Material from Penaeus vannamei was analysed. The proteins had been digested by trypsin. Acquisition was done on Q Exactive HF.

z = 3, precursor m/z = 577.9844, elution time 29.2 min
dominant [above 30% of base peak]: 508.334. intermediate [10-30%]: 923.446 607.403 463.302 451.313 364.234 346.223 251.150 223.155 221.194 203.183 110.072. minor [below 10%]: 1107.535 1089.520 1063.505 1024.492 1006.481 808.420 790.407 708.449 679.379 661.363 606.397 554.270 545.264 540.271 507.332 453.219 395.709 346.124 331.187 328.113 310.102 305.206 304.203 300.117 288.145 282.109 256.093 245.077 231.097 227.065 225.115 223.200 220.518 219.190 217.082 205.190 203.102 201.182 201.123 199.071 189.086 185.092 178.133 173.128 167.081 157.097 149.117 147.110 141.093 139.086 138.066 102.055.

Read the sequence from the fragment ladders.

Since the precursor at m/z 577.9844 has charge 3+, its neutral mass is 1730.931 Da.

y ladder as read from the C-terminus, with water plus a proton (19.018) as the base:
y1 451.313: +432.295 = K(+304.21)
y2 508.334: +57.021 = G
y3 607.403: +99.069 = V
y4 708.449: +101.046 = T
The last y ion falls 1023.49 short of MH+, which corresponds to a stretch that the mass alone does not identify

Stepping through the b ions from the N-terminus, beginning from a proton (1.007):
b2 251.150: +250.143 = possibly H + L/I (order not shown)
b3 364.234: +113.084 = L/I
b4 463.302: +99.068 = V
b6 679.379: +216.077 = possibly D + T, or E + S (order not shown)
b7 808.420: +129.041 = E
b8 923.446: +115.026 = D
b9 1024.492: +101.046 = T

Sequence with mass gaps: [250.143 Da]LV[216.077 Da]EDTTVGK[+304.2054]. L = Leu or Ile.

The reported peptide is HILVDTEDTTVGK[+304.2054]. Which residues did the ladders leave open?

250.143: HI, 250.143 by calculation
216.077: DT, 216.075 by calculation
The peptide's calculated mass is 1730.936 Da.

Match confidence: 99%
Peak identities: 102.06 is Imm-E | 110.07 is Imm-H | 157.10 is VG internal | 173.13 is TV-CO internal | 185.09 is TT-H2O internal | 189.09 is DT-CO internal | 199.07 is DT-H2O internal | 201.12 is TV internal | 203.10 is TT internal | 217.08 is DT internal | 223.16 is a2 | 227.07 is ED-H2O internal | 231.10 is TE internal | 245.08 is ED internal | 251.15 is b2 | 304.20 is y3++ | 328.11 is DTE-H2O internal | 331.19 is b6-H2O++ | 346.12 is DTE internal | 346.22 is b3-H2O | 364.23 is b3 | 395.71 is b7-H2O++ | 451.31 is y1 | 453.22 is b8-H2O++ | 463.30 is b4 | 508.33 is y2 | 554.27 is b10-H2O++ | 607.40 is y3 | 661.36 is b6-H2O | 679.38 is b6 | 708.45 is y4 | 790.41 is b7-H2O | 808.42 is b7 | 923.45 is b8 | 1006.48 is b9-H2O | 1024.49 is b9 | 1107.54 is b10-H2O